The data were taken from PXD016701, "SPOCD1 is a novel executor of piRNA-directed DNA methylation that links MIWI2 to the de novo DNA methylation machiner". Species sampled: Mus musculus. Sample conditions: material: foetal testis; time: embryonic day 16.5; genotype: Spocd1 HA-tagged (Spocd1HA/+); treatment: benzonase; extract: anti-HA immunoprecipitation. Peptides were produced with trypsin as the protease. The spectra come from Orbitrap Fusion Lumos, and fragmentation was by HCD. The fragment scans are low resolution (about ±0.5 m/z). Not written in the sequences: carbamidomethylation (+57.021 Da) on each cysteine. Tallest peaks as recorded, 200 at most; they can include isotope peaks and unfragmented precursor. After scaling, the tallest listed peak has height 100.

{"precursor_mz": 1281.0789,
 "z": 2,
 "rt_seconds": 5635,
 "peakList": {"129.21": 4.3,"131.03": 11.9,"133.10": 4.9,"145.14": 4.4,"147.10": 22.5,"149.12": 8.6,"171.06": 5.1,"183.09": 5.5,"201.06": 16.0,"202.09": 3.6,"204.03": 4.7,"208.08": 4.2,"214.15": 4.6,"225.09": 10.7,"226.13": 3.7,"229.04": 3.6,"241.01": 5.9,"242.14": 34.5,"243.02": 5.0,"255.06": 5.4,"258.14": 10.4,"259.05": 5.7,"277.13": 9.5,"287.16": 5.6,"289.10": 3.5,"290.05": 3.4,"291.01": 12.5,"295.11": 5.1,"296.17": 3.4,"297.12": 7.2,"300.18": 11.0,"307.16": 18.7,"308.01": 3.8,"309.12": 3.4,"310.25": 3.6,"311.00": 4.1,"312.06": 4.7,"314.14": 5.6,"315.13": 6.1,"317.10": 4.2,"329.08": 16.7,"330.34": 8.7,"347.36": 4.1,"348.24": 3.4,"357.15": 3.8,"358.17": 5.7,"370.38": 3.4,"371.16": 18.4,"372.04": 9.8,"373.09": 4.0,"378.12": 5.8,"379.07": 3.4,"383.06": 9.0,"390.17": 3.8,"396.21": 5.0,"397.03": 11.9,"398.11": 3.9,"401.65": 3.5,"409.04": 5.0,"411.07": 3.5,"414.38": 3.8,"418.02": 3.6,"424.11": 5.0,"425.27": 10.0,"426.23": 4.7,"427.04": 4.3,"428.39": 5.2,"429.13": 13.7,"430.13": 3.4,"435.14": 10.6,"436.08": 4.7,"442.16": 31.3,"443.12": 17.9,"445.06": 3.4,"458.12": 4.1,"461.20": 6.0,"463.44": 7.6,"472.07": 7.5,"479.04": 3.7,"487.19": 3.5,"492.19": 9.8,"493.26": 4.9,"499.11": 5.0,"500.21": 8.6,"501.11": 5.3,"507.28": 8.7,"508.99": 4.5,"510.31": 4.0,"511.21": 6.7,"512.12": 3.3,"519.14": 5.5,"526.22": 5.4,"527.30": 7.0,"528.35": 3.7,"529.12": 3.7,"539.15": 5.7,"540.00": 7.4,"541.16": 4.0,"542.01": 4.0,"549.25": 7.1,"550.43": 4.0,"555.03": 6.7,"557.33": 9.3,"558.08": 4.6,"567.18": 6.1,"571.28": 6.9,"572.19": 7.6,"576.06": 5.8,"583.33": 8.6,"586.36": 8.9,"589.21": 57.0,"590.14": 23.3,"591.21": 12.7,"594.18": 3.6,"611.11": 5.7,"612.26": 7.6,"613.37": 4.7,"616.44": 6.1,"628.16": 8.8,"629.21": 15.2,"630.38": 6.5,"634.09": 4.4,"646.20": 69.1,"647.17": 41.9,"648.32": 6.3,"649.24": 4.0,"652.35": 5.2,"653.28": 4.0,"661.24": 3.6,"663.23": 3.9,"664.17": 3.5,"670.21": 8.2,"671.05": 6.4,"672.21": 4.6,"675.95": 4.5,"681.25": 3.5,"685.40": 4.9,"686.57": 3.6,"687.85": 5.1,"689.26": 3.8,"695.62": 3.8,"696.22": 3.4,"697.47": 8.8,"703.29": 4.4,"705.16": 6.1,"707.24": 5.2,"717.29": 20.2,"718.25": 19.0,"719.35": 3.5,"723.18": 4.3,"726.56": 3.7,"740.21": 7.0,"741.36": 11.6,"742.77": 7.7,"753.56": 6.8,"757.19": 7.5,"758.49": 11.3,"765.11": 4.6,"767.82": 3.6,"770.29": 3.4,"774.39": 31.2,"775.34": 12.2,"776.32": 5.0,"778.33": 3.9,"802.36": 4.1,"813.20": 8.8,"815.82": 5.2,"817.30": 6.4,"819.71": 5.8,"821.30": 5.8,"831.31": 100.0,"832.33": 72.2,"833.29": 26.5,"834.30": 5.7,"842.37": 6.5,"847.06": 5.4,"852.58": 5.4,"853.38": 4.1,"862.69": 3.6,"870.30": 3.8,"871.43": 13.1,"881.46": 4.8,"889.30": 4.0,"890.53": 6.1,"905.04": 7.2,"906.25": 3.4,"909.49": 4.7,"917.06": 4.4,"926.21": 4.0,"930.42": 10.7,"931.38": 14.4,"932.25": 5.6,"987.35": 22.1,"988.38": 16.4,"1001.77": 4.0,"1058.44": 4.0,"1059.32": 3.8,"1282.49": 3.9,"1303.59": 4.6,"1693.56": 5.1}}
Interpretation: LQEALDAEM[Oxidation]LEDEAGVGGAGPGGACK
Confidence: 99%
Monoisotopic mass: 2560.1421 Da; Precursor error: +0.4 ppm; Backbone bonds with an ion: 19 of 25; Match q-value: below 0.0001; Precursor neutral mass: 2560.143 Da; Order taken from the database: L1-Q2, L5-D6, M9-E13
Peak annotations:
147.10	y1
214.15	a2
225.09	b2-NH3
242.14	b2
289.10	y2-H2O
307.16	y2
371.16	b3
378.12	y3
424.11	b4-H2O
425.27	b4-NH3
435.14	y4
442.16	b4
492.19	y5
527.30	a5
572.19	y6-NH3
589.21	y6
590.14	y6+i
628.16	y7-H2O
629.21	y7-NH3
630.38	y7-NH3+i
646.20	y7
652.35	b6-H2O
670.21	b6
717.29	y8
741.36	b7
774.39	y9
775.34	y9+i
831.31	y10
842.37	a8
870.30	b8
930.42	y11
987.35	y12
988.38	y12+i
1058.44	y13